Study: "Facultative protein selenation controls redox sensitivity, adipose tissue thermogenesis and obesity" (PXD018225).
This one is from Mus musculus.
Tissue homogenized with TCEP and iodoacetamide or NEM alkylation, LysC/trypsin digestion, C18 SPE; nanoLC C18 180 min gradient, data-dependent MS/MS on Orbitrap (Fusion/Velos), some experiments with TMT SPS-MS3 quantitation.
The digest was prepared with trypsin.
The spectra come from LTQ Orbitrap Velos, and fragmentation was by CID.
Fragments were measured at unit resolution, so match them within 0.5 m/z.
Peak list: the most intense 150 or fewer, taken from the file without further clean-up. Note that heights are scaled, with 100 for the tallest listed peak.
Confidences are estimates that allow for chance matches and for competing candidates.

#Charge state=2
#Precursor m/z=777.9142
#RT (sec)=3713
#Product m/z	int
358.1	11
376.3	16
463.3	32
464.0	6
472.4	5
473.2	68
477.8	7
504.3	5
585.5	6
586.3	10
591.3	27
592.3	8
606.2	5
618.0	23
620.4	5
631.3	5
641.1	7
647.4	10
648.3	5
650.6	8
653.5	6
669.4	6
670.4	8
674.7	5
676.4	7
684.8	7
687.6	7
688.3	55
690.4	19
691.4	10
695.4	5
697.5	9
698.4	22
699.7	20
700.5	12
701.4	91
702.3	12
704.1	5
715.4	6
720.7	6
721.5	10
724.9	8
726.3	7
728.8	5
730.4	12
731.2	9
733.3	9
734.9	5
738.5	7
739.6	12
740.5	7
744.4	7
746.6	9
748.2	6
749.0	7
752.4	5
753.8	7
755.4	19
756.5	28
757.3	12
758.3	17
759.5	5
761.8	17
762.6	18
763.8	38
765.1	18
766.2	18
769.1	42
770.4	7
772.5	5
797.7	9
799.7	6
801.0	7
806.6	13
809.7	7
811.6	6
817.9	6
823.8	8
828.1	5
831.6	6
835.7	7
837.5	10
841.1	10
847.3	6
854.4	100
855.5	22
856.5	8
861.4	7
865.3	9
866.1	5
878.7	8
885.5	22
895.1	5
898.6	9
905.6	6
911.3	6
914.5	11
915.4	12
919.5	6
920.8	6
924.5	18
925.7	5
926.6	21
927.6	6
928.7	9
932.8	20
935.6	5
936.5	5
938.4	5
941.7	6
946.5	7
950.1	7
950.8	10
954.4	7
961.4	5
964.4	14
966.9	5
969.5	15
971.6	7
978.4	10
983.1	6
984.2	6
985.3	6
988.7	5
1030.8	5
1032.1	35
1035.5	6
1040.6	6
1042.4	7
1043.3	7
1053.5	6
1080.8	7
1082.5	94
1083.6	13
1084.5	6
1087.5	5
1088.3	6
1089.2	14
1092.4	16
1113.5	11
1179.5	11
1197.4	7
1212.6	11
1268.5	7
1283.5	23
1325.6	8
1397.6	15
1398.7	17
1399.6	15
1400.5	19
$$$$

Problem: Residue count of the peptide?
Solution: 12 residues long.

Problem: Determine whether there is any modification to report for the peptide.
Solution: Yes. Modification(s): a TMT 6/10/11-plex tag on the N-terminus and N-ethylmaleimide on C8.

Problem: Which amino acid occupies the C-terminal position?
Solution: Arginine, symbol R.

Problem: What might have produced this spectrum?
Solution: (+229.16)-GADIDALC(+125.05)VAPR, probability 99%

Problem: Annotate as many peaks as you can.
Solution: [(358.1, "b2"), (473.2, "b3"), (586.3, "b4"), (670.4, "y5"), (701.4, "b5"), (702.3, "b5 13C"), (744.4, "a6"), (769.1, "p-H2O²⁺"), (772.5, "b6"), (854.4, "y7"), (855.5, "y7 13C"), (885.5, "b7"), (969.5, "y8"), (1082.5, "y9"), (1083.6, "y9 13C"), (1113.5, "b8"), (1212.6, "b9")]

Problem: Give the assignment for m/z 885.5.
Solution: That's b7 at m/z 885.5, in other words the first 7 residues (GADIDAL), charge 1+.